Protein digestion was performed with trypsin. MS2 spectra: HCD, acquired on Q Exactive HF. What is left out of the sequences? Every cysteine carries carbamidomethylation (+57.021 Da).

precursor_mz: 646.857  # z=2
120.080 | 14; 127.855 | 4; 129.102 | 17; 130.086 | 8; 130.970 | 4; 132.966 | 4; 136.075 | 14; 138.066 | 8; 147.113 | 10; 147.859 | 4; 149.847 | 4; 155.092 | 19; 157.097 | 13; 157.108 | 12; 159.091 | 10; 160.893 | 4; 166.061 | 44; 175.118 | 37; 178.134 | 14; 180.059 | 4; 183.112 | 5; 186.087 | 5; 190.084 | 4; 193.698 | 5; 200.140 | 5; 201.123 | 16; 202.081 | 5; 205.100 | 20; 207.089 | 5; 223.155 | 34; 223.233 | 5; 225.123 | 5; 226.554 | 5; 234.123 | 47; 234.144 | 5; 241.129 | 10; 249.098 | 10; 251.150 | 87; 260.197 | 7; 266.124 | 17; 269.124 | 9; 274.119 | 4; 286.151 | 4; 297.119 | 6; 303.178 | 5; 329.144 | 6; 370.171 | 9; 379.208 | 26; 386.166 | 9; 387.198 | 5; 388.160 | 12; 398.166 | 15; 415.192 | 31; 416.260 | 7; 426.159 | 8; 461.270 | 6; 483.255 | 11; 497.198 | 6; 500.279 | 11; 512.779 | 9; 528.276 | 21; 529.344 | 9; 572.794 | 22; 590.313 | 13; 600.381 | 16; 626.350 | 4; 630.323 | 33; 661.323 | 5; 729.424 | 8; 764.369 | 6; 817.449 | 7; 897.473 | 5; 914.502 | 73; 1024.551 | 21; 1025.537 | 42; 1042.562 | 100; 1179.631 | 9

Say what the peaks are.
- y1, 175.118
- y2, 303.178
- y3, 416.260
- y4, 529.344
- y5, 600.381
- y6, 729.424
- y8, 914.502
- y9, 1042.562
- y10, 1179.631
- y10 2+, 590.313
- b2, 251.150
- b3, 379.208
- b7, 764.369
- y1-H2O, 157.108
- y2-NH3, 286.151
- y8-NH3, 897.473
- y9-H2O, 1024.551
- y9-NH3, 1025.537
- y9-H2O 2+, 512.779
- a2, 223.155
- internal QG, 186.087
- internal HQ, 266.124
- internal QEA, 329.144
- internal GQEA, 386.166

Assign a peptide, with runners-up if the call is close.
LHQGQEAILQR
Conf.: confident
Close rivals: n/a

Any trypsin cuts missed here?
None present.

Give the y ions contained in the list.
y1, y2, y3, y4, y5, y6, y8, y9 and y10.

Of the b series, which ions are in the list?
b2, b3 and b7.